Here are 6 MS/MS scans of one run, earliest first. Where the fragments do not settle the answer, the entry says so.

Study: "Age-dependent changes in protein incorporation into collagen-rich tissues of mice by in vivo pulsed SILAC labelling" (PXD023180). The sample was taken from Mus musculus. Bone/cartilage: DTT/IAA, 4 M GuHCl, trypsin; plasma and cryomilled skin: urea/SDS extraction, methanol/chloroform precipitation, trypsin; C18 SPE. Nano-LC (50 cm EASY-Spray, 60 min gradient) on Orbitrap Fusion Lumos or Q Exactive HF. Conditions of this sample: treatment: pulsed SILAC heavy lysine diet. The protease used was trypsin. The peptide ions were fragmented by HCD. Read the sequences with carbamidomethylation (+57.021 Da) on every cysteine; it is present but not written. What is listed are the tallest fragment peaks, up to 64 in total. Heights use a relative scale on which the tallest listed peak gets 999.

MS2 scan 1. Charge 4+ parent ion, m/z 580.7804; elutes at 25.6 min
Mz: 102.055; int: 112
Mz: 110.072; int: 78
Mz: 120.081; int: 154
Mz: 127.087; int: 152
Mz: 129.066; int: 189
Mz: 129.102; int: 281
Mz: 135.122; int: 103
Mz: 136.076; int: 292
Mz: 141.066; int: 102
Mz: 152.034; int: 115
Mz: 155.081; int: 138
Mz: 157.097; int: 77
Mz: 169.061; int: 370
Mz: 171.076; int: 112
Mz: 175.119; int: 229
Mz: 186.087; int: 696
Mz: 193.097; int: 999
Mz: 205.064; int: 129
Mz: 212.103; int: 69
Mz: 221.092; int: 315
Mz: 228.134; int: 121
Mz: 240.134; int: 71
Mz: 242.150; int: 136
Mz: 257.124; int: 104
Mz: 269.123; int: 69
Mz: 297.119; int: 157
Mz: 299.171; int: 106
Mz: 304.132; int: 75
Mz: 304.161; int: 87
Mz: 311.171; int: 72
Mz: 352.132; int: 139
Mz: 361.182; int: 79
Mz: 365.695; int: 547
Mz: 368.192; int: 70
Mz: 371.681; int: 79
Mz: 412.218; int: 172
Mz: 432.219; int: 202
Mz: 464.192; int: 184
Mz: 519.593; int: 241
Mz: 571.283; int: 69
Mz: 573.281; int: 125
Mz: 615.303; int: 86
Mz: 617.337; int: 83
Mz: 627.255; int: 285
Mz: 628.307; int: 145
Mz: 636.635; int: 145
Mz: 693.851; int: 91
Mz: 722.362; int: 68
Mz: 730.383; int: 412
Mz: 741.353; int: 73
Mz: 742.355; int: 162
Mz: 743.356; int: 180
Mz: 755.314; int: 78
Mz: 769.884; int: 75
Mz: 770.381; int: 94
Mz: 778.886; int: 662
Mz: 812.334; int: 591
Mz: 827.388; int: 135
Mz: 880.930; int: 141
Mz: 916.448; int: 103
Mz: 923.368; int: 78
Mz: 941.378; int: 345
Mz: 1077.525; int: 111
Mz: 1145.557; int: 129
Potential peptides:
  GQAGVM(ox)GFP(ox)GP(ox)KGTAGEP(ox)GKAGER, 75%
  none of these, 25%
Precursor neutral mass: 2319.092 Da
Peak labels: y1 (175.119) | y2 (304.161) | y3 (361.182) | y4 (432.219) | y6 (617.337) | y7 (730.383) | y7(2+) (365.695) | y9 (916.448) | y12 (1145.557) | y12(2+) (573.281) | y14(2+) (693.851) | y15(2+) (722.362) | y16(2+) (778.886) | y16(3+) (519.593) | y18(2+) (880.930) | y19(3+) (636.635) | b2 (186.087) | b3 (257.124) | y16-H2O(2+) (769.884) | b2-NH3 (169.061) | b4-NH3 (297.119) | internal AG (129.066) | internal GV-CO (129.102) | internal GV (157.097) | internal P(ox)G (171.076) | internal M(ox)G (205.064) | internal AGV (228.134) | internal P(ox)K (242.150) | internal GP(ox)K (299.171) | internal GVM(ox) (304.132) | internal M(ox)GF (352.132) | internal P(ox)GP(ox)K (412.218) | immonium E (102.055) | immonium F (120.081) | y16-H2O(2+) isotope (770.381)

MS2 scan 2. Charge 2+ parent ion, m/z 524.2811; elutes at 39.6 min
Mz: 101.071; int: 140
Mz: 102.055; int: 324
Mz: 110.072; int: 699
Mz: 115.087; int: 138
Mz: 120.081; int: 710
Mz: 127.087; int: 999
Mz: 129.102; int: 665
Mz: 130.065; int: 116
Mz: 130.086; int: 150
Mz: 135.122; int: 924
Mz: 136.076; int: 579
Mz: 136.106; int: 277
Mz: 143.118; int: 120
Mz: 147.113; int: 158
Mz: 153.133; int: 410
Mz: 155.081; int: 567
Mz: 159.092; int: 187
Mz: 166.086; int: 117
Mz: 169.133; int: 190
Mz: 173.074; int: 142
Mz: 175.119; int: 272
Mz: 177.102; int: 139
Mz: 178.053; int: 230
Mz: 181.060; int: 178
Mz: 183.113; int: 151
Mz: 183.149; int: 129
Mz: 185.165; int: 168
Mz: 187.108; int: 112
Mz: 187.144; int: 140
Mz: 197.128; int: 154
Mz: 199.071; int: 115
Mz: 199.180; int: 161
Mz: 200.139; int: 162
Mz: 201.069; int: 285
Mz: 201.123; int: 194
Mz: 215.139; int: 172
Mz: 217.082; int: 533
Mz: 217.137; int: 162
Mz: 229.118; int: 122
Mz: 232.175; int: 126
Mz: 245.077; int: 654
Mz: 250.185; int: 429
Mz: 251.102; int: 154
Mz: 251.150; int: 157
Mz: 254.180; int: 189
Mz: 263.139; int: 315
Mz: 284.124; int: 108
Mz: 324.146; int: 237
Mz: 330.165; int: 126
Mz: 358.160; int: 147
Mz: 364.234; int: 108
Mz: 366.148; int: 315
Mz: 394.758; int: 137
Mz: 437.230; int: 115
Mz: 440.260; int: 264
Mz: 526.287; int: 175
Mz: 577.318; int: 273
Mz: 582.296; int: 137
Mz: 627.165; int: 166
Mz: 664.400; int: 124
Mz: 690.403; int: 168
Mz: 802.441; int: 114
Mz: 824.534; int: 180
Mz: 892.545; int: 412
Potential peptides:
  DELLHWTK(+6), 99%
Calculated mass: 1046.5492 Da | Precursor error: -1.5 ppm | Precursor neutral mass: 1046.548 Da
Peak labels: y1 (153.133) | y2 (254.180) | y3 (440.260) | y4 (577.318) | y5 (690.403) | b2 (245.077) | b3 (358.160) | y1-H2O (135.122) | y1-NH3 (136.106) | a2 (217.082) | a3 (330.165) | internal LLH (364.234) | internal LHW (437.230) | immonium E (102.055) | immonium H (110.072) | immonium W (159.092)

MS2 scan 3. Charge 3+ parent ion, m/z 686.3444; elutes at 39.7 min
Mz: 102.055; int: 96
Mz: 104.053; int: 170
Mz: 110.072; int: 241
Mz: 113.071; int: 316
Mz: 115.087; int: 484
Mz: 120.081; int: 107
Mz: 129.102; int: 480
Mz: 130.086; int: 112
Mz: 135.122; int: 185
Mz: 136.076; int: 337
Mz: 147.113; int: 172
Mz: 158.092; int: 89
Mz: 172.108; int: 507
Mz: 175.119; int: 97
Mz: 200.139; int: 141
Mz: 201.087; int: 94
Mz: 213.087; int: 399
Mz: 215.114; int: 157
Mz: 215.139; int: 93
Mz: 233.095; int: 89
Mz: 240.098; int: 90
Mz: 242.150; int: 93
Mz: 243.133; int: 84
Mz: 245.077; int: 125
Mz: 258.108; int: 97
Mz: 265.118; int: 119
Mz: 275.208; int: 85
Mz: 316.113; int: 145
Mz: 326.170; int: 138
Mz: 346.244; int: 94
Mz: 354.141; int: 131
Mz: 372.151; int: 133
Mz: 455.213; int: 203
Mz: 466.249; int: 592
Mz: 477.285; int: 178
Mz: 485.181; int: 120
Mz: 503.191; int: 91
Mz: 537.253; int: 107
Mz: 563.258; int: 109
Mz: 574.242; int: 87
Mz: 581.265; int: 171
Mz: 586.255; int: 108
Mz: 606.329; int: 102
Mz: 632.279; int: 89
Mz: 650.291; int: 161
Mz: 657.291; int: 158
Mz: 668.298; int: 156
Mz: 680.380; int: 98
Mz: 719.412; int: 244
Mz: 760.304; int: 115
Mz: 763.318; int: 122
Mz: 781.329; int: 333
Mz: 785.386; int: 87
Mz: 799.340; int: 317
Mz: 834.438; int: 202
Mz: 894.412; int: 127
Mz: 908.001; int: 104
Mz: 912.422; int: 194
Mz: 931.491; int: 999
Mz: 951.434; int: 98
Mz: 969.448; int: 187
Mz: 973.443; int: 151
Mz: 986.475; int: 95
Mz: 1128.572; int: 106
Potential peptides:
  EGSHGLSMLGRPDIEMAKK with an M+1 precursor, 90%
Calculated mass: 2055.0241 Da | Precursor neutral mass: 2056.011 Da (M+1 peak)
Peak labels: y1 (147.113) | y2 (275.208) | y3 (346.244) | y4 (477.285) | y5 (606.329) | y6 (719.412) | y7 (834.438) | y8 (931.491) | y8(2+) (466.249) | b6 (581.265) | b7 (668.298) | b8 (799.340) | b9 (912.422) | b10 (969.448) | y1-H2O (129.102) | y1-NH3 (130.086) | b6-H2O (563.258) | b7-H2O (650.291) | b8-H2O (781.329) | b9-H2O (894.412) | b10-H2O (951.434) | a1 (102.055) | internal AK (200.139) | internal PD (213.087) | internal IE-CO (215.139) | internal IE (243.133) | internal PDI (326.170) | internal PDIE (455.213) | internal PDIEM (586.255) | internal PDIEMA (657.291) | immonium M (104.053) | immonium H (110.072)

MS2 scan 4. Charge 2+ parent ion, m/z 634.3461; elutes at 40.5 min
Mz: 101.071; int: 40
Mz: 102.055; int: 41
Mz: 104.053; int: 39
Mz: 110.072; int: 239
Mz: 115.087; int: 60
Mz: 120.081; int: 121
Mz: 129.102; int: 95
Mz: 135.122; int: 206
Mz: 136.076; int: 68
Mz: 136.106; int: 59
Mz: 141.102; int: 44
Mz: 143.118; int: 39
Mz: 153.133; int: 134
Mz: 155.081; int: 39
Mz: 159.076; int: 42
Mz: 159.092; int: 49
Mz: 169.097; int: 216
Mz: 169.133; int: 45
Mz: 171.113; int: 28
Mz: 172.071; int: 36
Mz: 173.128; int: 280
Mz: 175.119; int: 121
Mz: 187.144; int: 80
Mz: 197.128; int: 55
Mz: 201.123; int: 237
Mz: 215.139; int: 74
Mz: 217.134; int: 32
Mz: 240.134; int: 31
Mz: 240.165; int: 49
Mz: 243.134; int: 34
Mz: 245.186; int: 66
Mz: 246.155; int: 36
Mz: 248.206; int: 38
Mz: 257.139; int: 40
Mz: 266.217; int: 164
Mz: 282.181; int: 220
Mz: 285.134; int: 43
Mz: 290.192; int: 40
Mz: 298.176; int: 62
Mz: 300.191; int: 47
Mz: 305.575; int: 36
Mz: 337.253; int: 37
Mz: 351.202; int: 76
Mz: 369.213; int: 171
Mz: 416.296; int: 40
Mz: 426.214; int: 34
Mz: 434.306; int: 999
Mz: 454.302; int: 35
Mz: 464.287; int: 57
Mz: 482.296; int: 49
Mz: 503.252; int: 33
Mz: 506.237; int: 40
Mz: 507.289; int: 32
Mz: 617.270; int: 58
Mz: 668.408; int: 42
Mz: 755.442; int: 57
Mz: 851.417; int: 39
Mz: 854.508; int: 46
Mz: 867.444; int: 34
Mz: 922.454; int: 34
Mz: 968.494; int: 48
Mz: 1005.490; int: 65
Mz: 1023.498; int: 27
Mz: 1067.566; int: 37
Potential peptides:
  TVVTGIEMFHK(+6), 99%
Calculated mass: 1266.6738 Da | Precursor error: +3.1 ppm | Precursor neutral mass: 1266.678 Da
Peak labels: y1 (153.133) | y2 (290.192) | y7 (867.444) | y8 (968.494) | y9 (1067.566) | b2 (201.123) | b3 (300.191) | y1-H2O (135.122) | y1-NH3 (136.106) | b3-H2O (282.181) | a2 (173.128) | immonium E (102.055) | immonium M (104.053) | immonium H (110.072) | immonium F (120.081)

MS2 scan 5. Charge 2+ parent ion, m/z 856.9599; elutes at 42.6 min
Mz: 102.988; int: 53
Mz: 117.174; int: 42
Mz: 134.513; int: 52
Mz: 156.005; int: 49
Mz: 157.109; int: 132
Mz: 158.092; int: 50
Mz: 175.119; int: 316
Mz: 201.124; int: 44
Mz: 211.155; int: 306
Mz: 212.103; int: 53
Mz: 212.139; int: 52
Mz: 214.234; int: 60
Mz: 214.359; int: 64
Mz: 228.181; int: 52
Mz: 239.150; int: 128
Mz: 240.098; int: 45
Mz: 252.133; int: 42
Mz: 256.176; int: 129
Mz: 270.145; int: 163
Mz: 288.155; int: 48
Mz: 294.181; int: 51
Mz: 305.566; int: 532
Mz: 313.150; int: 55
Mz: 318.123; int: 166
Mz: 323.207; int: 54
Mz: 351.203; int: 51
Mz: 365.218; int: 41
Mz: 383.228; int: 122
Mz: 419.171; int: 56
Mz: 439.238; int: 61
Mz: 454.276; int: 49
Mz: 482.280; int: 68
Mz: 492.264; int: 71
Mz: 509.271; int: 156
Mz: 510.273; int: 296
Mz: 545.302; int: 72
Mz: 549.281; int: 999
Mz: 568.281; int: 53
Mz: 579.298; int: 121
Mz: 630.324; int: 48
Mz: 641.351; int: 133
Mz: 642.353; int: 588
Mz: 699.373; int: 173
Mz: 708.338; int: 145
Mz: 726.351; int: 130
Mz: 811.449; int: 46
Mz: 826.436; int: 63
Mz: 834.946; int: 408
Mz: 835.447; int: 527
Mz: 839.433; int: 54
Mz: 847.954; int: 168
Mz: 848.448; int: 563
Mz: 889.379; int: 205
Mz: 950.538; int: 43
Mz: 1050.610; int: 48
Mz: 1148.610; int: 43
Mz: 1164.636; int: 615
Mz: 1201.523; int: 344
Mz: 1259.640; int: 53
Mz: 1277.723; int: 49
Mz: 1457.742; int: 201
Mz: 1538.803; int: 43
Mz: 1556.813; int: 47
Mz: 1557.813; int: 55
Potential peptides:
  RVPTPNVSVVDLTCR, 99%
Calculated mass: 1711.9039 Da | Precursor error: +0.8 ppm | Precursor neutral mass: 1711.905 Da
Peak labels: y1 (175.119) | y4 (549.281) | y11 (1259.640) | y11(2+) (630.324) | y13 (1457.742) | y14 (1556.813) | b2 (256.176) | b4 (454.276) | b9 (950.538) | b11 (1164.636) | b12 (1277.723) | b14 (1538.803) | y1-H2O (157.109) | y1-NH3 (158.092) | y2-NH3 (318.123) | y3-NH3 (419.171) | b2-NH3 (239.150) | a2 (228.181) | p-H2O(2+) (847.954) | p-NH3(2+) (848.448) | internal TPN (313.150) | internal PTPNV (509.271) | y14 isotope (1557.813)

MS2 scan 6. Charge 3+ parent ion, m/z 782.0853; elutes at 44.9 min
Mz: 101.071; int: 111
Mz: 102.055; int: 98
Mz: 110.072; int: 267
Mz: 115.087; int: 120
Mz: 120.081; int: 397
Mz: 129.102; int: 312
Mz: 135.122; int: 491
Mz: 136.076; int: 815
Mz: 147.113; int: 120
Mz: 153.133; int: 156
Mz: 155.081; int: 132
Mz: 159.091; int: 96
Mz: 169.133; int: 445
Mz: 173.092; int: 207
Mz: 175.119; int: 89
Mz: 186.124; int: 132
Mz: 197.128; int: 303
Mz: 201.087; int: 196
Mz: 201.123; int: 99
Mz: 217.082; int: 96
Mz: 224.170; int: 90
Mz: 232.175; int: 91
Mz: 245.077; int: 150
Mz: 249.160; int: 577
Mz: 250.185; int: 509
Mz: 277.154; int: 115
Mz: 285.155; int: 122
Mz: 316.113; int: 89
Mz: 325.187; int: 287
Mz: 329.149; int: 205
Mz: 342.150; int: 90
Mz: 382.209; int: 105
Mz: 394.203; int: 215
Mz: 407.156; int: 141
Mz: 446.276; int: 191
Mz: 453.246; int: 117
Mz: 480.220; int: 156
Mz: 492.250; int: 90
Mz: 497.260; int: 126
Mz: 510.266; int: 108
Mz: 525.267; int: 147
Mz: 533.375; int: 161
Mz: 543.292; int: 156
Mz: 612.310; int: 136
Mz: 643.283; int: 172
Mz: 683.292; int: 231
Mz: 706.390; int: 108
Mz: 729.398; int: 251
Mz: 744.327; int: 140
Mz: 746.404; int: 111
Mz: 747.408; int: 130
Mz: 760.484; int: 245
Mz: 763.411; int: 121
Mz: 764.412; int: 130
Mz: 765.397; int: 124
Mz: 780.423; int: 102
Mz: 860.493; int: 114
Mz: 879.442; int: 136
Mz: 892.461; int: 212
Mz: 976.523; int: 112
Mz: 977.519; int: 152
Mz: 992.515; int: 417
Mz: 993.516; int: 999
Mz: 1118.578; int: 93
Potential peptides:
  YIPVQQGPVGVNVTYGGDHIPK(+6), 90%
Calculated mass: 2343.2319 Da | Precursor error: +0.9 ppm | Precursor neutral mass: 2343.234 Da
Peak labels: y1 (153.133) | y2 (250.185) | y8 (892.461) | y9 (993.516) | y9(2+) (497.260) | b2 (277.154) | b6 (729.398) | y1-H2O (135.122) | y2-H2O (232.175) | a2 (249.160) | internal PVQ (325.187) | internal QGPV (382.209) | internal PVQQ (453.246) | internal PVQQG (510.266) | immonium Q (101.071) | immonium H (110.072) | immonium Y (136.076)